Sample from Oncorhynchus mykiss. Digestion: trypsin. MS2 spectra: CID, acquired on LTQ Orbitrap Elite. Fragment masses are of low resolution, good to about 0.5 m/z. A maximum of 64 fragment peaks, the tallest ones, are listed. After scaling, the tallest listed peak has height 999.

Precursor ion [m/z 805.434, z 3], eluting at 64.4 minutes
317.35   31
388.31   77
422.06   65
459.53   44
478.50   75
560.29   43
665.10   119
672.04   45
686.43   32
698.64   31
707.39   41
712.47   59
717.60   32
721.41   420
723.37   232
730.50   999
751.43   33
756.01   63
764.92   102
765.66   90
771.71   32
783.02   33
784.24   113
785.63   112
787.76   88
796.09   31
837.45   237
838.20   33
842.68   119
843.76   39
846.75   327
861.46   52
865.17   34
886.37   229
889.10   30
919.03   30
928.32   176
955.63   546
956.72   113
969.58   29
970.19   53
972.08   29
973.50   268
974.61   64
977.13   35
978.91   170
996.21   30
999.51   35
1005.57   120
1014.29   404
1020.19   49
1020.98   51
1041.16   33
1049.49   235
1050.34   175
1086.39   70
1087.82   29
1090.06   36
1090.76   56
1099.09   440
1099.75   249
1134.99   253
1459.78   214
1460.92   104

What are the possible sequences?
RIFPTAVGLPM[+15.9949]ELSYYTAAVAK
Confidence in the match: 98%

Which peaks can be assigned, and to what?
{"317.35": "y3", "388.31": "y4", "459.53": "y5", "560.29": "y6", "665.10": "b12++", "686.43": "b6", "712.47": "b13-H2O++", "721.41": "b13++", "723.37": "y7", "730.50": "y13++", "756.01": "b14-H2O++", "764.92": "b14++", "785.63": "b7", "837.45": "b15-H2O++", "842.68": "b8", "843.76": "b8 iso1", "846.75": "b15++", "865.17": "y16++", "886.37": "y8", "919.03": "b16-H2O++", "928.32": "b16++", "955.63": "b9", "956.72": "b9 iso1", "969.58": "b17-H2O++", "973.50": "y9", "974.61": "y9 iso1", "978.91": "b17++", "999.51": "y19++", "1014.29": "b18++", "1049.49": "b19++", "1099.09": "b20++", "1134.99": "b21++", "1459.78": "y13", "1460.92": "y13 iso1"}

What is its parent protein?
Vitellogenin (vtg1, Q92093), residues 790 to 811 (other genes whose proteins hold it: 42).

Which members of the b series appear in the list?
b6, b7, b8, b9, b12, b13, b14, b15, b16, b17, b18, b19, b20 and b21.

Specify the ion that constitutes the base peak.
The peak at m/z 730.50 comes from y13++, that is, the last 13 residues (PMELSYYTAAVAK), charge 2+.